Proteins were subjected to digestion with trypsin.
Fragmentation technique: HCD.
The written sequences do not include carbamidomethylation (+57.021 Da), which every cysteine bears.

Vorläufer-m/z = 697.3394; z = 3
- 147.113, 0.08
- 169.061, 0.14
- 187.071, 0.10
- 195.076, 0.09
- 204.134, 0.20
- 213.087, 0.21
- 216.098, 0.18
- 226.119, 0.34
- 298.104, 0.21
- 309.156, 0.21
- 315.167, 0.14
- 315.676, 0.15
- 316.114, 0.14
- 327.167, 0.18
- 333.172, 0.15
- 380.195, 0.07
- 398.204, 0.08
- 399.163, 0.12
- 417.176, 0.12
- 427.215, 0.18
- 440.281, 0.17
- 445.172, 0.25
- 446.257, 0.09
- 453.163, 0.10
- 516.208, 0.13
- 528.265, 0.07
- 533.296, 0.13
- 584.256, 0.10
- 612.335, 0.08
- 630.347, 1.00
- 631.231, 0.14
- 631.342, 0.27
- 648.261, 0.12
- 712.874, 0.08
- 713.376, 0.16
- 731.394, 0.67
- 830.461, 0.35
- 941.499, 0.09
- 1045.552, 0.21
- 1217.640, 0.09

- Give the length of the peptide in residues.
  Its length is 20 residues.

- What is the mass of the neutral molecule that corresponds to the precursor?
  2088.996 Da, calculated as (m/z − 1.00728) × 3.

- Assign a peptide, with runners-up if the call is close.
  EGEFANPQTASQVTPSLEGK (prob. 99%)

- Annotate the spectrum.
  630.347 -> y6; 731.394 -> y7; 830.461 -> y8; 226.119 -> internal PQ; 445.172 -> b4-H2O; 298.104 -> b3-H2O; 1045.552 -> y10; 309.156 -> internal PQT-H2O; 204.134 -> y2; 327.167 -> internal PQT; 216.098 -> internal SQ; 713.376 -> y7-H2O; 315.676 -> y6 2+; 316.114 -> b3; 315.167 -> y3-H2O; 169.061 -> b2-H2O; 631.231 -> b6-NH3; 533.296 -> y5; 516.208 -> b5-H2O; 648.261 -> b6; 187.071 -> b2; 446.257 -> y4; 1217.640 -> y12; 941.499 -> y9-NH3; 612.335 -> y6-H2O; 712.874 -> y14-H2O 2+; 398.204 -> internal PQTA; 147.113 -> y1